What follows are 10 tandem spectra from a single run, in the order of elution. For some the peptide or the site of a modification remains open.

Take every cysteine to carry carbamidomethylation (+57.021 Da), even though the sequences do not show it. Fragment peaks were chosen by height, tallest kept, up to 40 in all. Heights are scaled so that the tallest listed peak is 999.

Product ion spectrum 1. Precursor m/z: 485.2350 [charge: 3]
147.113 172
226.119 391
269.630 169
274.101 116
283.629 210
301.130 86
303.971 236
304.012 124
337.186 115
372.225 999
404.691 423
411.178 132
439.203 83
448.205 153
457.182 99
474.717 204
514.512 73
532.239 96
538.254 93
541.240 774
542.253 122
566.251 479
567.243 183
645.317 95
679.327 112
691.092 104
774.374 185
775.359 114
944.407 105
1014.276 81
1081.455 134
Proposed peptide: HYQHIESADPQK isolated at M+1
How sure: 99%
Peak annotations: y1 at 147.113; internal PQ at 226.119; internal SAD at 274.101; b4(2+) at 283.629; b2 at 301.130; y3 at 372.225; b6(2+) at 404.691; b3-H2O at 411.178; b7-H2O(2+) at 439.203; b7(2+) at 448.205; b8-H2O(2+) at 474.717; b9-H2O(2+) at 532.239; a4 at 538.254; b9(2+) at 541.240; b4 at 566.251; y6 at 645.317; b5 at 679.327; y7 at 774.374; b9 at 1081.455

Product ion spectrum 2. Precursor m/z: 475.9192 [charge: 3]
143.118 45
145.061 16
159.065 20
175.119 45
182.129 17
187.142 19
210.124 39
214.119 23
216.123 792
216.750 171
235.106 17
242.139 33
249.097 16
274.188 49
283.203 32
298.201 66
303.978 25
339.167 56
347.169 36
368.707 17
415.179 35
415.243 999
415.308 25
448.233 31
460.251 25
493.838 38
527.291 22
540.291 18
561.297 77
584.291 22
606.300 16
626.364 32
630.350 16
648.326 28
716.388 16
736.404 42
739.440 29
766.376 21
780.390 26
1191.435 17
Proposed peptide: IQQHSATVTLGDR
How sure: 70%
Peak annotations: y1 at 175.119; y3 at 347.169; y4 at 460.251; b10(2+) at 540.291; y5 at 561.297; y11-NH3(2+) at 584.291; y12-NH3(2+) at 648.326; b7 at 766.376

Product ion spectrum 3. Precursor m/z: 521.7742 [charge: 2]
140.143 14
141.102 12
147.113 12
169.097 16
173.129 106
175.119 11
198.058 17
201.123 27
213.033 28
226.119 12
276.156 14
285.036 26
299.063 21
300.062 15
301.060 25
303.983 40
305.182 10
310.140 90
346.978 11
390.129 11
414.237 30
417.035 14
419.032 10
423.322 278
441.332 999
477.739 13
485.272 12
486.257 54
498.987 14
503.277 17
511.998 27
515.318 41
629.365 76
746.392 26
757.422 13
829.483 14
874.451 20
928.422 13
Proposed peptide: APQVELEEK
How sure: 85%
Peak annotations: a2 at 141.102; y1 at 147.113; b2 at 169.097; y2 at 276.156; y8-NH3(2+) at 477.739; y8(2+) at 486.257; y6 at 746.392; y7 at 874.451

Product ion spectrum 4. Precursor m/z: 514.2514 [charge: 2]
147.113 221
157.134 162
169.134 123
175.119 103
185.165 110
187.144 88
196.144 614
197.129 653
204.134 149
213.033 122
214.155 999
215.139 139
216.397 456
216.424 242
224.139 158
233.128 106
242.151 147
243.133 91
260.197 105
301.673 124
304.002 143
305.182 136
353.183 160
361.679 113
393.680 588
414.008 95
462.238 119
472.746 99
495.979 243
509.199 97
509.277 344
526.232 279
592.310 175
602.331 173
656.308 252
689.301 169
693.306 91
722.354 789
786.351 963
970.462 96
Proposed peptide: EGALM[Oxidation]GFTGK isolated at M+1
How sure: 85%
Lower-ranked matches: QIPYTM[Oxidation]MK, probability 10%
Peak annotations, assuming the first: y1 at 147.113; y2 at 204.134; y3 at 305.182; b4-H2O at 353.183; y5 at 509.277; y6-CH4SO at 592.310; y6 at 656.308

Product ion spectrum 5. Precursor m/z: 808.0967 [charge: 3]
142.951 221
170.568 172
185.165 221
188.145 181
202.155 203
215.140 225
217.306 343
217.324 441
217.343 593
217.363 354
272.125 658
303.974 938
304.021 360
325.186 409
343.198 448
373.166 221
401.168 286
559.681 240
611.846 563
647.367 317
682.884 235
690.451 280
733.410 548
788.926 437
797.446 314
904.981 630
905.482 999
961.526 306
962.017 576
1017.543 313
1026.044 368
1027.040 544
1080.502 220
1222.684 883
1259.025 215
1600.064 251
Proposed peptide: VDGVELSQQTAAPQAHTSVITIR isolated at M+1
How sure: 90%
Peak annotations: b3 at 272.125; internal DGVE at 401.168; y11(2+) at 611.846; y12(2+) at 647.367; y13(2+) at 682.884; y14(2+) at 733.410; y15-NH3(2+) at 788.926; y15(2+) at 797.446; y17(2+) at 904.981; y17(2+)+i at 905.482; y18(2+) at 961.526; y19-NH3(2+) at 1017.543; y19(2+) at 1026.044; y11 at 1222.684

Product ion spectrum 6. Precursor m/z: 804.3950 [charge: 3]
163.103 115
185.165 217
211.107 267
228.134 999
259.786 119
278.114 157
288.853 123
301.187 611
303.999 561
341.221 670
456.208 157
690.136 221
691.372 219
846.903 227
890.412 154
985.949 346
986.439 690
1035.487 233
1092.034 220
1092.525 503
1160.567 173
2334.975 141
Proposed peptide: VQLVYDTSENTHFINAYNPGK isolated at M+1
How sure: 90%
Peak annotations: b2-NH3 at 211.107; b2 at 228.134; internal YN at 278.114; y3 at 301.187; b3 at 341.221; y15(2+) at 846.903; y17(2+) at 985.949; b9 at 1035.487; y19(2+) at 1092.034; y10 at 1160.567

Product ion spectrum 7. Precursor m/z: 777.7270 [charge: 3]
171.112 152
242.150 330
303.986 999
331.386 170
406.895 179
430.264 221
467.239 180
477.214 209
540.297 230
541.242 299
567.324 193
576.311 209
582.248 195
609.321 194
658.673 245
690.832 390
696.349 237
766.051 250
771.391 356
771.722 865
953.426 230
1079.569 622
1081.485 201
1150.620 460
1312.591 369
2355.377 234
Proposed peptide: EDLHSELEQVAGQDVIHSPVK isolated at M+1
How sure: 90%
Peak annotations: internal VA at 171.112; y4 at 430.264; b8(2+) at 477.214; y10(2+) at 540.297; b9(2+) at 541.242; y5 at 567.324; b5 at 582.248; precursor-H2O(3+) at 771.391; precursor-NH3(3+) at 771.722; b8 at 953.426; y10 at 1079.569; b9 at 1081.485; y11 at 1150.620

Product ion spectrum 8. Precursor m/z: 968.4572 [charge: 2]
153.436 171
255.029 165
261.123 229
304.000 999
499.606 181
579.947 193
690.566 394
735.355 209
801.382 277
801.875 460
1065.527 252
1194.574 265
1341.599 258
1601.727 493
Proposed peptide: YGIPYFETSAATGSEVDK isolated at M+1
How sure: 60%
Peak annotations: y7 at 735.355; y15(2+) at 801.382; y11 at 1065.527; y13 at 1341.599; y15 at 1601.727

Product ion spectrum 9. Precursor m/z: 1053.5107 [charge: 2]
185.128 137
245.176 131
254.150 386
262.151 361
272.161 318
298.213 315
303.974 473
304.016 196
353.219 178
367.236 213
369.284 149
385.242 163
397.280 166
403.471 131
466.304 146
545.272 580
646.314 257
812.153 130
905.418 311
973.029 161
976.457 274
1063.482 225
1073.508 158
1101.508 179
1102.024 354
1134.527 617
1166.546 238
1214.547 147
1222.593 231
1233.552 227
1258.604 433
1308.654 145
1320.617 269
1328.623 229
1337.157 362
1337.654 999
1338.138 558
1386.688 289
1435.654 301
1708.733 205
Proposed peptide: LALVSDADSVASAMQTPADSR isolated at M+1
How sure: 99%
Peak annotations: b2 at 185.128; y2 at 262.151; b3 at 298.213; a4 at 369.284; b4 at 397.280; b5-H2O at 466.304; y5 at 545.272; y6 at 646.314; y8 at 905.418; y9 at 976.457; y10 at 1063.482; y11 at 1134.527; y13 at 1320.617; y14 at 1435.654; y17 at 1708.733

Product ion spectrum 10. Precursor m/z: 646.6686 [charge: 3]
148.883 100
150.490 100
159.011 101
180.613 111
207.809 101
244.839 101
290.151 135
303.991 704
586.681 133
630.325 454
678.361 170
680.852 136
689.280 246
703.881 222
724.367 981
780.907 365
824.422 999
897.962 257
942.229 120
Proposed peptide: AAFSLSTPQQIDEAFRR isolated at M+1
How sure: 90%
Peak annotations: b3 at 290.151; y10(2+) at 630.325; y5 at 678.361; y11(2+) at 680.852; y12(2+) at 724.367; y13(2+) at 780.907; y14(2+) at 824.422; y15(2+) at 897.962

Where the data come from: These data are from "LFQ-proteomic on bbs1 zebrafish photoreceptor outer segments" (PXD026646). Sample from Danio rerio. Conditions of this sample: material: photoreceptor outer segments (retina); genotype: bbs1 knockout; time: adult, 5 months; extract: sucrose gradient enriched outer segments. Digested with trypsin. Instrument: Q Exactive HF (fragmentation by HCD).